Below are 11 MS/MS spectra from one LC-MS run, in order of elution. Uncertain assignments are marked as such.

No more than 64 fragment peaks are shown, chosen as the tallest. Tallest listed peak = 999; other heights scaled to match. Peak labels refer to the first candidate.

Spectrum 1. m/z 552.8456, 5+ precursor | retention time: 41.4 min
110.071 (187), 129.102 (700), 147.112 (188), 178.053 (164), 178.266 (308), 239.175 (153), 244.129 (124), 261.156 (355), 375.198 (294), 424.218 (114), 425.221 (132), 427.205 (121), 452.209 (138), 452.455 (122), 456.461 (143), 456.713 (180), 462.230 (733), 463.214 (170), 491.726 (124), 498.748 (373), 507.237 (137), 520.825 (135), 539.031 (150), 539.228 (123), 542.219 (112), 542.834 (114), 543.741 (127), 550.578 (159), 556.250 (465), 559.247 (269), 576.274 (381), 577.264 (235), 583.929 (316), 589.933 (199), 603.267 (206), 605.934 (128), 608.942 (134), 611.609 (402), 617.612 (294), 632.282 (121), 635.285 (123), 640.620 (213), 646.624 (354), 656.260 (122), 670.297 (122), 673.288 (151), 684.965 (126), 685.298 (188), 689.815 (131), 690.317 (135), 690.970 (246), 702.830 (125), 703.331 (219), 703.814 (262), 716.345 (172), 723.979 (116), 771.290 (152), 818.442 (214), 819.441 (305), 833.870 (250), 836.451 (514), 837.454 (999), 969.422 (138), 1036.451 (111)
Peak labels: y1 at 147.112; y2 at 261.156; y3 at 375.198; y4 at 462.230; y5 at 576.274; y6 at 690.317; b5 at 603.267; b6 at 716.345; b7++ at 427.205; b8++ at 491.726; b11++ at 635.285; b12++ at 703.814; b13+++ at 507.237; b14++ at 833.870; b14+++ at 556.250; b15+++ at 589.933; b18+++ at 690.970; y1-H2O at 129.102; y2-NH3 at 244.129; y5-NH3 at 559.247; y6-NH3 at 673.288; y10-NH3++ at 539.228; b17-H2O++ at 969.422; immonium H at 110.071
Call: KTEDEIHEDTAHLM[+15.9949]TTSN[+0.9840]NNSNNK
Estimated probability: 85%
Next best: anything else, probability 15%
Backbone bonds with an ion: 15 of 23
Precursor neutral mass: 2759.192 Da

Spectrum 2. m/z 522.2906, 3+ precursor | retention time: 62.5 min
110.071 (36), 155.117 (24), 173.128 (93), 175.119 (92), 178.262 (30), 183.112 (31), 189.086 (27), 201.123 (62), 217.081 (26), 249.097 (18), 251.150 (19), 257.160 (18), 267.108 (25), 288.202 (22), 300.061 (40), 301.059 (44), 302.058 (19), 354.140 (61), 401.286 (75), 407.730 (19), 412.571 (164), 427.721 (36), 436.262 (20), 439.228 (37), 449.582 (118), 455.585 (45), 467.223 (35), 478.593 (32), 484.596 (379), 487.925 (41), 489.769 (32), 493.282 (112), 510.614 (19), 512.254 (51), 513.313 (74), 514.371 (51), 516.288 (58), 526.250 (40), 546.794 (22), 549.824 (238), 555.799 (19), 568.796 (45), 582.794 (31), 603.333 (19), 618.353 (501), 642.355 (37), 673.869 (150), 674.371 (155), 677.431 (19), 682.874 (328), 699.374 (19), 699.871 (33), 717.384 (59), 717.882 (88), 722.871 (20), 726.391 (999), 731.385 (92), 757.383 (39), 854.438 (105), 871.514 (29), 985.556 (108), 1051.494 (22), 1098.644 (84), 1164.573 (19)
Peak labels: y1 at 175.119; y2 at 288.202; y3 at 401.286; y4 at 514.371; y5 at 677.431; y6 at 871.514; y6++ at 436.262; y7 at 985.556; y7++ at 493.282; y8 at 1098.644; y8++ at 549.824; y9++ at 618.353; y9+++ at 412.571; y10++ at 682.874; y10+++ at 455.585; y11++ at 726.391; y11+++ at 484.596; b2 at 201.123; b4 at 467.223; b8 at 1051.494; b8++ at 526.250; b9 at 1164.573; b9++ at 582.794; y10-H2O++ at 673.869; y11-H2O++ at 717.384; y11-NH3++ at 717.882; b2-H2O at 183.112; a2 at 173.128; a4 at 439.228; precursor-H2O+++ at 516.288; internal SE-CO at 189.086; internal SE at 217.081; internal EH-H2O at 249.097; internal HL at 251.150; internal EH at 267.108; internal SEH at 354.140; immonium H at 110.071; y10-H2O++ iso1 at 674.371
Call: LSEHLNH[+57.0215]YILLR
Estimated probability: 90%
Backbone bonds with an ion: 11 of 11
Precursor neutral mass: 1563.850 Da

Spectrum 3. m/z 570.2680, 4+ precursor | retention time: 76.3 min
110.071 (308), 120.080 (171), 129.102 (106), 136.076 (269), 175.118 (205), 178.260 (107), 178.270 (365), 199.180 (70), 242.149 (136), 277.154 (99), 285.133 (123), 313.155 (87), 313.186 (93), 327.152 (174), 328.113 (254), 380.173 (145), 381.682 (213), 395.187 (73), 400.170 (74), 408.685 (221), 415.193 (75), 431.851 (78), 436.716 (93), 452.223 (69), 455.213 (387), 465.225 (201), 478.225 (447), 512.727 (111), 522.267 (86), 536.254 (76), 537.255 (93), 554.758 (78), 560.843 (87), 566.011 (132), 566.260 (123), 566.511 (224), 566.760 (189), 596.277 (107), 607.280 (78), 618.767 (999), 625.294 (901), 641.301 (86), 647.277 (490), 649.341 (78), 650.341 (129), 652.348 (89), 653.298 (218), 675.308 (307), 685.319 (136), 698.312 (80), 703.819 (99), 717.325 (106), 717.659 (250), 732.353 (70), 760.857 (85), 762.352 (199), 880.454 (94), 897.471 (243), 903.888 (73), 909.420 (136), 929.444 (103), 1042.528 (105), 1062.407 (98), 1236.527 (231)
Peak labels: y1 at 175.118; y4 at 478.225; y5 at 625.294; y6 at 762.352; y6++ at 381.682; y7 at 909.420; y7++ at 455.213; y8++ at 512.727; y10 at 1236.527; y10++ at 618.767; y11++ at 675.308; y17+++ at 717.325; b3 at 415.193; b5 at 653.298; b5++ at 327.152; b6++ at 408.685; b7 at 929.444; b7++ at 465.225; b8 at 1042.528; b11++ at 685.319; y5-H2O at 607.280; b6-NH3++ at 400.170; precursor-NH3++++ at 566.011; internal YL at 277.154; internal FH at 285.133; internal PDD at 328.113; immonium H at 110.071; immonium F at 120.080; immonium Y at 136.076; precursor-NH3++++ iso1 at 566.260; precursor-NH3++++ iso2 at 566.511; precursor-NH3++++ iso3 at 566.760; y17+++ iso1 at 717.659
Call: KND[+57.0215]THYLLPDDFHFSTDR
Estimated probability: 30%
Next best: K[+57.0215]NDTHYLLPDDFHFSTDR, probability 30%; KNDTH[+57.0215]YLLPDDFHFSTDR, probability 15%; anything else, probability 25%
These differ only in where the modification sits.
Precursor neutral mass: 2277.043 Da

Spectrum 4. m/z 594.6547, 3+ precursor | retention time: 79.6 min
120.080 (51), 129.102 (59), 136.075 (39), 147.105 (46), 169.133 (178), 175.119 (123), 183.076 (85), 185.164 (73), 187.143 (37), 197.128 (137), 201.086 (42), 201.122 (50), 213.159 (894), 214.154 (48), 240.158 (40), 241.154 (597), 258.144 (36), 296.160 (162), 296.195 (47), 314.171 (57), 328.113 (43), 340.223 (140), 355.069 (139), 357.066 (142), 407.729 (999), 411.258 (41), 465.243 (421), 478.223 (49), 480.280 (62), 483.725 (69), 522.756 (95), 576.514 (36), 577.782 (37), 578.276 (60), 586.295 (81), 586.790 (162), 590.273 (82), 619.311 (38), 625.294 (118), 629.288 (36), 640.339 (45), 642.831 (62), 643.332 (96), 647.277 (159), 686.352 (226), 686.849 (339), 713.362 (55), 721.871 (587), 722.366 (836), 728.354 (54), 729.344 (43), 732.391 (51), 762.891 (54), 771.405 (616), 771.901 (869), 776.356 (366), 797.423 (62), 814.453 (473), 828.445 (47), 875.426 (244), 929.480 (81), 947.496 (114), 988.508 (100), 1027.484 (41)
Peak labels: y1 at 175.119; y7 at 814.453; y7++ at 407.729; y8 at 929.480; y8++ at 465.243; y10++ at 586.295; y11++ at 642.831; y12++ at 686.352; y13++ at 721.871; y14++ at 771.405; b2 at 241.154; b3 at 340.223; b4 at 411.258; y7-NH3 at 797.423; y10-NH3++ at 577.782; y13-NH3++ at 713.362; y14-NH3++ at 762.891; b5-H2O at 480.280; a2 at 213.159; internal AE-H2O at 183.076; internal AE at 201.086; internal SI at 201.122; internal VAS at 258.144; internal PSAEVR at 640.339; y11++ iso1 at 643.332; y12++ iso1 at 686.849; y13++ iso1 at 722.366; y14++ iso1 at 771.901
Call: [+26.0157]-TLVASIQNDPSAEVRR
Estimated probability: 80%
Next best: anything else, probability 20%
Precursor neutral mass: 1780.942 Da

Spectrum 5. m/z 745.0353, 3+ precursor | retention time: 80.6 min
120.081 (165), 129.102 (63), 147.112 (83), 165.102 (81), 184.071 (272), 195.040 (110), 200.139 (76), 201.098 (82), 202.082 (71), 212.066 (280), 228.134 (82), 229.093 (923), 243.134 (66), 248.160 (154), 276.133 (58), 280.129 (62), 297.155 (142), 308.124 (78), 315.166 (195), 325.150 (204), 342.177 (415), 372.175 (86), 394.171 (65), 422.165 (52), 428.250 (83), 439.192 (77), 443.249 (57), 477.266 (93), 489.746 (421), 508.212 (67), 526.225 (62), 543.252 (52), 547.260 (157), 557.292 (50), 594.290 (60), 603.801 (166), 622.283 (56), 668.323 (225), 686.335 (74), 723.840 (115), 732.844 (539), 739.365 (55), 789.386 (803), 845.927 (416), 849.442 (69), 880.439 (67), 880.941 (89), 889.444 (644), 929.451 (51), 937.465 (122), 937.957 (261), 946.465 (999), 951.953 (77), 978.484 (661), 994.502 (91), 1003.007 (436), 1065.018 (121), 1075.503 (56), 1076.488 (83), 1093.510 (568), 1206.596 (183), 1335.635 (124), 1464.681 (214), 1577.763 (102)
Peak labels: y1 at 147.112; y2 at 248.160; y4 at 477.266; y7 at 849.442; y8 at 978.484; y8++ at 489.746; y9 at 1093.510; y9++ at 547.260; y10 at 1206.596; y10++ at 603.801; y11 at 1335.635; y11++ at 668.323; y12 at 1464.681; y12++ at 732.844; y13 at 1577.763; y13++ at 789.386; y14++ at 845.927; y15++ at 889.444; y16++ at 946.465; y17++ at 1003.007; b2 at 229.093; b3 at 342.177; b5 at 543.252; b16++ at 929.451; y1-H2O at 129.102; y9-H2O at 1075.503; y9-NH3 at 1076.488; y12-H2O++ at 723.840; y16-H2O++ at 937.465; y16-NH3++ at 937.957; y17-NH3++ at 994.502; b2-NH3 at 212.066; b3-NH3 at 325.150; b4-NH3 at 439.192; b5-NH3 at 526.225; a2 at 201.098; precursor-NH3+++ at 739.365; internal NS-H2O at 184.071; internal NL-CO at 200.139; internal NS at 202.082; internal NL at 228.134; internal IE at 243.134; internal LNS-H2O at 297.155; internal LNS at 315.166; internal IEE at 372.175; internal LNSL at 428.250; internal SLIE at 443.249
Call: NNLNSLIEEIN[+0.9840]ERSETQTK
Estimated probability: 99%
Backbone bonds with an ion: 15 of 18
Precursor neutral mass: 2232.084 Da

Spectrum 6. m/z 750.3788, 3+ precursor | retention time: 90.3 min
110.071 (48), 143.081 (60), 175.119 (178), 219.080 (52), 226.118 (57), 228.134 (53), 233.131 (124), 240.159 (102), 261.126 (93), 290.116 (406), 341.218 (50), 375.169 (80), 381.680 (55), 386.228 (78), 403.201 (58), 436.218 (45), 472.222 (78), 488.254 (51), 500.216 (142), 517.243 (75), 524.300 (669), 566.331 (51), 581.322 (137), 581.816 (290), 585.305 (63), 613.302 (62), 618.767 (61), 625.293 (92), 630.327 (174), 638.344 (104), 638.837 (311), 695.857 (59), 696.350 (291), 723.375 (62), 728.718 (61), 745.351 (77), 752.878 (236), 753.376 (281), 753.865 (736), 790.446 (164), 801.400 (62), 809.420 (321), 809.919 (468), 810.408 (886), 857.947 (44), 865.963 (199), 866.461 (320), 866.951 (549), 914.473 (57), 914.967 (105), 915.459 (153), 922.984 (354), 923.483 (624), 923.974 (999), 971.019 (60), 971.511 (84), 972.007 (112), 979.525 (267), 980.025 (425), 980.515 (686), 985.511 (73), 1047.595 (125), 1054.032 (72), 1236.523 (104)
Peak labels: y1 at 175.119; y6 at 790.446; y8 at 1047.595; y8++ at 524.300; y9++ at 581.816; y10++ at 638.837; y11++ at 696.350; y12++ at 753.865; y13++ at 810.408; y14++ at 866.951; y15++ at 923.974; y16++ at 980.515; y17++ at 1054.032; b2 at 143.081; b3 at 290.116; b4 at 403.201; b5 at 517.243; b6 at 630.327; y12-NH3++ at 745.351; y13-H2O++ at 801.400; y14-H2O++ at 857.947; y15-H2O++ at 914.967; y15-NH3++ at 915.459; y16-H2O++ at 971.511; y16-NH3++ at 972.007; b3-CH4SO at 226.118; b5-NH3 at 500.216; b6-CH4SO at 566.331; b6-NH3 at 613.302; internal AM[+15.9949] at 219.080; internal LN at 228.134; internal M[+15.9949]L-CO at 233.131; internal M[+15.9949]L at 261.126; internal LNL at 341.218; internal M[+15.9949]LN at 375.169; internal M[+15.9949]LNL at 488.254
Call: AAM[+15.9949]LNLIN[+0.9840]DNN[+0.9840]TRPYILER
Estimated probability: 95%
Backbone bonds with an ion: 12 of 18
Precursor neutral mass: 2248.115 Da

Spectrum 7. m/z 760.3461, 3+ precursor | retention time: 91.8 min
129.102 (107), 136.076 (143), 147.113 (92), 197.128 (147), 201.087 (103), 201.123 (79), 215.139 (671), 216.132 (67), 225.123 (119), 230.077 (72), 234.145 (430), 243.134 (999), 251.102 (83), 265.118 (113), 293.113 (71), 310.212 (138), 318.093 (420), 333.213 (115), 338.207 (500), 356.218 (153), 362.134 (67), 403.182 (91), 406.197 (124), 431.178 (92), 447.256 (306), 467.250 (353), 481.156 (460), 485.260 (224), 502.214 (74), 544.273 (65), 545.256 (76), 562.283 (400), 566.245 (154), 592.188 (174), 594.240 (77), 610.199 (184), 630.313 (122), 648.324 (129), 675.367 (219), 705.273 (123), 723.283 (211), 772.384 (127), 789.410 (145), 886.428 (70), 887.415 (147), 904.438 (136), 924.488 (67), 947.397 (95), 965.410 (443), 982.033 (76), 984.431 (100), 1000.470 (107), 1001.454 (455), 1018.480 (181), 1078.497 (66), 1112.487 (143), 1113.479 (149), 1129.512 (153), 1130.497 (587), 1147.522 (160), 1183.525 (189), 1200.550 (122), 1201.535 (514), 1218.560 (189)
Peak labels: -
Call: no peptide assigned
Precursor neutral mass: 2278.016 Da

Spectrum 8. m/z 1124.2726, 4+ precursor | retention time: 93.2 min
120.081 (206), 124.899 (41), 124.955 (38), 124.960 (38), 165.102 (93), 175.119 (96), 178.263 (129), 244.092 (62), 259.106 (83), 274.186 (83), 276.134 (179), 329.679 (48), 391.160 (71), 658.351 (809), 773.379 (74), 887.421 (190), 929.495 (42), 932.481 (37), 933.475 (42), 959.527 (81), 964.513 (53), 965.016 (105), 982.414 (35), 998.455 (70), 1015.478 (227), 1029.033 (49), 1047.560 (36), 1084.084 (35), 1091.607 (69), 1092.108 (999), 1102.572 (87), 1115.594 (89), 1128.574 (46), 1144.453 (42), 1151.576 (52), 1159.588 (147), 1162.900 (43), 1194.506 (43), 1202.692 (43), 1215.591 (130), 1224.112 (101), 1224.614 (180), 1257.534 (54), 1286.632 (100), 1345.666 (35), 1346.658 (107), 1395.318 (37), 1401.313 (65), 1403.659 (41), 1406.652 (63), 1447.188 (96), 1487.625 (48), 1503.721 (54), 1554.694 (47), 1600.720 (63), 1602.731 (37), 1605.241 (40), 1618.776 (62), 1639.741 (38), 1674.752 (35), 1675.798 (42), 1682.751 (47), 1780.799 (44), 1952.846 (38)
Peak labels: y1 at 175.119; y2 at 274.186; y6 at 658.351; y6++ at 329.679; y7 at 773.379; y8 at 887.421; y9 at 1015.478; y10 at 1128.574; y11 at 1215.591; y12 at 1286.632; y18++ at 964.513; y19++ at 1029.033; y20++ at 1102.572; y21++ at 1159.588; y22++ at 1224.112; y24++ at 1345.666; b2 at 276.134; b3 at 391.160; b9 at 1144.453; b10 at 1257.534; b12 at 1487.625; b13 at 1600.720; b29++ at 1682.751; y9-NH3 at 998.455; b2-NH3 at 259.106; internal QD at 244.092; immonium F at 120.081; y18++ iso1 at 965.016; y22++ iso1 at 1224.614
Call: FQDEEQTEHLTELSDNEENFEATRTLVASIQNDPSAEVR selected as M+2
Estimated probability: 50%
Next best: FQDEEQTEHLTELSDN[+0.9840]EENFEATRTLVASIQNDPSAEVR selected as M+1, probability 45%
A deamidated peptide is hard to tell from a heavier isotope of the unmodified one.
Precursor neutral mass: 4493.061 Da (M+2 peak)

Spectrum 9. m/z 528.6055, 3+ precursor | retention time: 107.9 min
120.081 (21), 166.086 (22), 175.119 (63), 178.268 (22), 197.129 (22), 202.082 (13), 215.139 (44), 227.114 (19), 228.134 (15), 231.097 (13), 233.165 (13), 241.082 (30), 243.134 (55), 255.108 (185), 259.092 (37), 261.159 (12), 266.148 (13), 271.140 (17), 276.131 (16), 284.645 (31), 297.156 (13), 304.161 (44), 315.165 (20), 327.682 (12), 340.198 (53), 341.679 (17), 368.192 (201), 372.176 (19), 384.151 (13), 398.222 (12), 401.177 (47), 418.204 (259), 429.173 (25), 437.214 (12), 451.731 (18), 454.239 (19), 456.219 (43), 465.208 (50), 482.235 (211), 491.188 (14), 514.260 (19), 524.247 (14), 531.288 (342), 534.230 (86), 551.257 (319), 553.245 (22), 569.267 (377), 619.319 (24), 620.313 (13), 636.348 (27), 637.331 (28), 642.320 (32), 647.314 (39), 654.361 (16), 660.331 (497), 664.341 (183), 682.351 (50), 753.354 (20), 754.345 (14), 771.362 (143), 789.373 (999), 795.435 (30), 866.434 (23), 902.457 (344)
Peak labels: y1 at 175.119; y2 at 304.161; y3 at 418.204; y4 at 531.288; y4++ at 266.148; y5 at 660.331; y6 at 789.373; y7 at 902.457; y7++ at 451.731; b2 at 255.108; b3 at 368.192; b4 at 482.235; b5 at 569.267; b6 at 682.351; b7 at 795.435; y3-NH3 at 401.177; y4-NH3 at 514.260; y5-H2O at 642.320; y6-H2O at 771.362; b4-NH3 at 465.208; b5-H2O at 551.257; b6-H2O at 664.341; a2 at 227.114; a3 at 340.198; a4 at 454.239; a6 at 654.361; internal NS at 202.082; internal IE-CO at 215.139; internal NL at 228.134; internal EE-CO at 231.097; internal EE-H2O at 241.082; internal IE at 243.134; internal EE at 259.092; internal LNS-H2O at 297.156; internal LNS at 315.165; internal IEE at 372.176
Call: [+26.0157]-NNLNSLIEEINER
Estimated probability: 90%
Backbone bonds with an ion: 11 of 12
Precursor neutral mass: 1582.795 Da

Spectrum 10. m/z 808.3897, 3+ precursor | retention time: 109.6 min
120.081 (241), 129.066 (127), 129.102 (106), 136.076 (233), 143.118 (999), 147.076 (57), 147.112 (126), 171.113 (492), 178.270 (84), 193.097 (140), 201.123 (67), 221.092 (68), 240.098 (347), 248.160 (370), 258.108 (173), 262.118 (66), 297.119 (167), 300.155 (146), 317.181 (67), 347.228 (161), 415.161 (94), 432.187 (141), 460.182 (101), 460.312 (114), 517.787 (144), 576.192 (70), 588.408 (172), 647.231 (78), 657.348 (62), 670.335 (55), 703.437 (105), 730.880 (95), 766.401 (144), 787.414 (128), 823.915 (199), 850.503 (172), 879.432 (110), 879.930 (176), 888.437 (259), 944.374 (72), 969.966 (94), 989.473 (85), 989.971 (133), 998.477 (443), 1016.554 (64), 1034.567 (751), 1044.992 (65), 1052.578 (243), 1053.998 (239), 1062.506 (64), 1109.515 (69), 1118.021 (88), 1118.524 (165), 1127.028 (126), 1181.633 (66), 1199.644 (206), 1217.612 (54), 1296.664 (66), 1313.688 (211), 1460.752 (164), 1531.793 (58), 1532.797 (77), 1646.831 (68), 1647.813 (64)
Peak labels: y1 at 147.112; y2 at 248.160; y3 at 347.228; y4 at 460.312; y5 at 588.408; y6 at 703.437; y7 at 850.503; y8 at 1052.578; y9 at 1199.644; y10 at 1313.688; y10++ at 657.348; y11 at 1460.752; y11++ at 730.880; y12 at 1531.793; y12++ at 766.401; y13 at 1646.831; y13++ at 823.915; y14++ at 888.437; y15++ at 969.966; y16++ at 998.477; y17++ at 1062.506; y18++ at 1127.028; b2 at 171.113; b3 at 300.155; y1-H2O at 129.102; y8-H2O at 1034.567; y8-H2O++ at 517.787; y9-H2O at 1181.633; y10-NH3 at 1296.664; y14-H2O++ at 879.432; y14-NH3++ at 879.930; y16-H2O++ at 989.473; y16-NH3++ at 989.971; y17-NH3++ at 1053.998; y18-H2O++ at 1118.021; y18-NH3++ at 1118.524; a2 at 143.118; internal GY-CO at 193.097; internal VT at 201.123; internal GY at 221.092; internal EQ-H2O at 240.098; internal EQ at 258.108; internal FN at 262.118; immonium F at 120.081; immonium Y at 136.076; y12 iso1 at 1532.797
Call: AVEQGYEDAFNFW[+15.9949]FDKLVTK
Estimated probability: 90%
Backbone bonds with an ion: 18 of 19
Precursor neutral mass: 2422.147 Da

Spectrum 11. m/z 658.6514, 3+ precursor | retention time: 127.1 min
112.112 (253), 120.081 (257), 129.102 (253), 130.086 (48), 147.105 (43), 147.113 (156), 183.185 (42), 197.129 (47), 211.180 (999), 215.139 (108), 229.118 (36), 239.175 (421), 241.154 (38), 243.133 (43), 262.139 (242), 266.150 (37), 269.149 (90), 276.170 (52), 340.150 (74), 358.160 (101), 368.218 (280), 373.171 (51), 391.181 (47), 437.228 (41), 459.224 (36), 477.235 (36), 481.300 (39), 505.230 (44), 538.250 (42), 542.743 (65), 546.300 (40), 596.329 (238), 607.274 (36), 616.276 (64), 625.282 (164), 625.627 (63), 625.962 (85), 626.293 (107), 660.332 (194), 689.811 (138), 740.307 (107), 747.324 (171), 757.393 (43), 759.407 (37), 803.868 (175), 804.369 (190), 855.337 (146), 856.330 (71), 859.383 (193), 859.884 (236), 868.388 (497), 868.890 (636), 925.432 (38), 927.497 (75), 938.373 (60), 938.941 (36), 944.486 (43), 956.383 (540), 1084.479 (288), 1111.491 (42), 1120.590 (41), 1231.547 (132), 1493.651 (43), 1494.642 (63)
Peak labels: y1 at 147.113; y2 at 262.139; y3 at 391.181; y4 at 538.250; y5 at 625.282; y6 at 740.307; y7 at 855.337; y8 at 956.383; y9 at 1084.479; y9++ at 542.743; y10 at 1231.547; y10++ at 616.276; y11++ at 689.811; y12 at 1493.651; y12++ at 747.324; y13++ at 803.868; y14++ at 868.388; b2 at 239.175; b3 at 368.218; b4 at 481.300; b5 at 596.329; y1-H2O at 129.102; y1-NH3 at 130.086; y3-H2O at 373.171; y5-H2O at 607.274; y8-H2O at 938.373; y14-H2O++ at 859.383; a2 at 211.180; internal LE-CO at 215.139; internal ID at 229.118; internal LE at 243.133; internal FK at 276.170; internal EID-H2O at 340.150; internal EID at 358.160; internal EIDF at 505.230; immonium F at 120.081; y13++ iso1 at 804.369; y14-H2O++ iso1 at 859.884; y14++ iso1 at 868.890; y12 iso1 at 1494.642
Call: [+26.0157]-VLEIDFFKTDDSFEDK
Estimated probability: 75%
Next best: anything else, probability 25%
Precursor neutral mass: 1972.932 Da

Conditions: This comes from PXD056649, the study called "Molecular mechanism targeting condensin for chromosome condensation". The sample is from Saccharomyces cerevisiae. Purified proteins crosslinked with BS3 (or EDC/NHS), resolved by SDS-PAGE, bands reduced, alkylated, digested with GluC plus trypsin or trypsin only; EASY-Spray 50 cm C18 nanoLC, Orbitrap Fusion Lumos, high/high MS and MS2 in Orbitrap. Experimental condition: material: recombinant Sgo1 (350-590) with Ycg1 (6-932, delta 499-555)-Brn1 (384-529); treatment: BS3 crosslinking; extract: gel band, trypsin digest. The peptides come from proteins digested with trypsin. Tandem mass spectra were obtained on Orbitrap Fusion Lumos.